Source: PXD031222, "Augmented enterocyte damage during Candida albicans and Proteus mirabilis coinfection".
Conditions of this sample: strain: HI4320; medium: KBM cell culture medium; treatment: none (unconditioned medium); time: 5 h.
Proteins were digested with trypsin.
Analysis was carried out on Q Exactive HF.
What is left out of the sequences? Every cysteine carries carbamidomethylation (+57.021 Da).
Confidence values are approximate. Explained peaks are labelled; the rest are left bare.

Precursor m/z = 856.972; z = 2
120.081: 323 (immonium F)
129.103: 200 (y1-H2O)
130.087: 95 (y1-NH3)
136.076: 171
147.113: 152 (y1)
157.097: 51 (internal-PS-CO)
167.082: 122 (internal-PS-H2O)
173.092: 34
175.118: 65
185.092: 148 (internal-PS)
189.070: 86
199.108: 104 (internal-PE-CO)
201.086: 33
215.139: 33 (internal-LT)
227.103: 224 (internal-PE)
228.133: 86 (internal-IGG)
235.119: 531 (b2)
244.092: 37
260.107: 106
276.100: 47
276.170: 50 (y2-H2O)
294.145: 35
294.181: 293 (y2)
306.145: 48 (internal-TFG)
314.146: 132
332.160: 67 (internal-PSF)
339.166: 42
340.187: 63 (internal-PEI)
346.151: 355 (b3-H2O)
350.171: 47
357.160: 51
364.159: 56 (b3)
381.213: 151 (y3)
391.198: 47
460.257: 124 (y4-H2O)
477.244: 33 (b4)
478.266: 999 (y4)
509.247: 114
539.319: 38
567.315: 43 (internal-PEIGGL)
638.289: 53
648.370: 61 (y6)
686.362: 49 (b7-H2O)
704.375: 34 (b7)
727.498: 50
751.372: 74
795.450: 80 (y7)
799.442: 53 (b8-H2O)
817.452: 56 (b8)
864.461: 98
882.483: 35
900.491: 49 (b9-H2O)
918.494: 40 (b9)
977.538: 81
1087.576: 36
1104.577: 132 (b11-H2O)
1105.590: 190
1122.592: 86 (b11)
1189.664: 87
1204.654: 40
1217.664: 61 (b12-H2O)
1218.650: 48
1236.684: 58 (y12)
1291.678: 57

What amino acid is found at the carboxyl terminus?
Lysine, K.

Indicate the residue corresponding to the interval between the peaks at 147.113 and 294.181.
The residue mass of phenylalanine (F) is 147.068, which matches the gap of 147.068.

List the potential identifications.
HPEIGGLLTFGIPSFK (confident)
Probably mixed in: MGAYSVQLLLEGYGGR [z=2] - y1 175.118, b2 189.070, b3 260.107, y5 509.247, y6 638.289, y7 751.372, y8 864.461, y9 977.538